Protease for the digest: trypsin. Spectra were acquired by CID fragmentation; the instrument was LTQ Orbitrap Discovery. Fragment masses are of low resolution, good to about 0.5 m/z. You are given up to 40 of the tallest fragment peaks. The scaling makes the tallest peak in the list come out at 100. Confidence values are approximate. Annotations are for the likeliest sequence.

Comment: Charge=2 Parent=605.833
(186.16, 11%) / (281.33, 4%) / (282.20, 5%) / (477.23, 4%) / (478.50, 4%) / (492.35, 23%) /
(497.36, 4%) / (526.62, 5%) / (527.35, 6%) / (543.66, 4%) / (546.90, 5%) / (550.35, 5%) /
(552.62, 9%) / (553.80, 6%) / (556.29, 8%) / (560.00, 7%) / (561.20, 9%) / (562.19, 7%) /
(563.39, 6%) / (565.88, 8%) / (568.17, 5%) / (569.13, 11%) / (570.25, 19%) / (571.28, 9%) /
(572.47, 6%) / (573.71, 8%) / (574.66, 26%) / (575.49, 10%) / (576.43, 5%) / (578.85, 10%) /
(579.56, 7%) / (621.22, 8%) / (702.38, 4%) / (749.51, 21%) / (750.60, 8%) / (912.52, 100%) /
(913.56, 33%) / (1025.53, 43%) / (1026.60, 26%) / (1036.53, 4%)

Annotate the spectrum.
mz,ion
492.35,y4
621.22,y5 +E
749.51,y6 +Q
912.52,y7 +Y
1025.53,y8 +L
186.16,b1 +(cam)-K
1036.53,b8
281.33,b2-H2O
282.20,b2-NH3
702.38,b5-NH3
750.60,y6 M+1
913.56,y7 M+1
1026.60,y8 M+1

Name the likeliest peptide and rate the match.
(cam)-KLYQEFGIR (prob. 85%) / K(cam)LYQEFGIR (prob. 5%)
Localization is not certain.

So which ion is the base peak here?
m/z 912.52 is labelled y7, which refers to the last 7 residues (YQEFGIR), charge 1+.

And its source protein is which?
Mitochondrial carnitine/acylcarnitine carrier protein (Slc25a20, Q9Z2Z6), residues 158 to 166.

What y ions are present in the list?
y4, y5, y6, y7 and y8.